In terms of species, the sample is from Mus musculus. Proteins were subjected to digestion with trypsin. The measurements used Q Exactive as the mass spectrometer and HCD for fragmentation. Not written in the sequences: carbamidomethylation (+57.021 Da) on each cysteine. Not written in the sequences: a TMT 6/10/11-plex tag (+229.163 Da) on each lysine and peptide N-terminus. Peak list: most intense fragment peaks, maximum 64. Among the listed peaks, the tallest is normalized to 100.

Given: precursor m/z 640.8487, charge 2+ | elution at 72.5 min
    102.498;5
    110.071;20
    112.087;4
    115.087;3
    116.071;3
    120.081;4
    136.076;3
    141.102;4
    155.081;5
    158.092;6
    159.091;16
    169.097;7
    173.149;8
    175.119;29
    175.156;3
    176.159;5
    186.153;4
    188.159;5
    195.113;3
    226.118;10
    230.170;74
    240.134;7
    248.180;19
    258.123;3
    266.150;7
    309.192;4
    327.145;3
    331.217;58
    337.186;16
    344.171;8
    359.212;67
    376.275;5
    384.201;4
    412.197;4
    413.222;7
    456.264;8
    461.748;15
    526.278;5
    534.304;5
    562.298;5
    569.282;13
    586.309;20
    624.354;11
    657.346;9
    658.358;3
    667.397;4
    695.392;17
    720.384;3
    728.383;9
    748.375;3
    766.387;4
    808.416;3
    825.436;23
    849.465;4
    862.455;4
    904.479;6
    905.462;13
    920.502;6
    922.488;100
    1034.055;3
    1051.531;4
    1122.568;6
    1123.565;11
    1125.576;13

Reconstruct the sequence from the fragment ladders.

The precursor m/z of 640.8487 at charge 2+ translates to a neutral mass of 1279.683 Da.

Reading from the C-terminal end, the y series starts at water plus a proton (19.018):
y1 175.119: +156.101 = R
y? 586.309: +411.190 = a gap that this step does not resolve
y? 657.346: +71.037 = A
y? 728.383: +71.037 = A
y? 825.436: +97.053 = P
y? 922.488: +97.052 = P
End of the y ladder to MH+: 358.20 = E with the terminal +229.16

b fragments, read from the N-terminus, starting with one proton (1.007):
b1 359.212: +358.205 = E with the terminal +229.16
b2 456.264: +97.052 = P
b4 624.354: +168.090 = maybe A + P; order not shown
b5 695.392: +71.038 = A
b7 849.465: +154.073 = maybe G + P; order not shown
b8 920.502: +71.037 = A
From the end of the b ladder to the whole peptide (MH+, less water): 342.18 = maybe R + W; order not shown

From b 920.502, y 175.119 and the neutral mass: 186.08 = W

So far the sequence reads EPPAA<154.073>AWR, with masses in place of the unread parts.

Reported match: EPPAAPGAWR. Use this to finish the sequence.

154.073 Da is PG, whose residues add up to 154.074.
The whole peptide comes to 1279.688 Da, against 1279.683 measured.

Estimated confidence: high
Peak assignments: y9 (922.488), tag ion (230.170), b1 (359.212), a1 (331.217), y1 (175.119), y8 (825.436), y5 (586.309), b5 (695.392), immonium W (159.091), int(PPAA) (337.186), y9(2+) (461.748), y5-NH3 (569.282), y9-NH3 (905.462), b4 (624.354), int(APG) (226.118), y7 (728.383), y6 (657.346), y2-NH3 (344.171), b2 (456.264), int(PA) (169.097), y8(2+) (413.222), int(PAA) (240.134), int(PPA) (266.150), y1-NH3 (158.092), b8 (920.502), int(PG) (155.081), a5 (667.397), int(PGAW) (412.197), immonium R-NH3 (112.087), int(PA-CO) (141.102), b7 (849.465), int(AW) (258.123), int(PP) (195.113), y8-NH3 (808.416)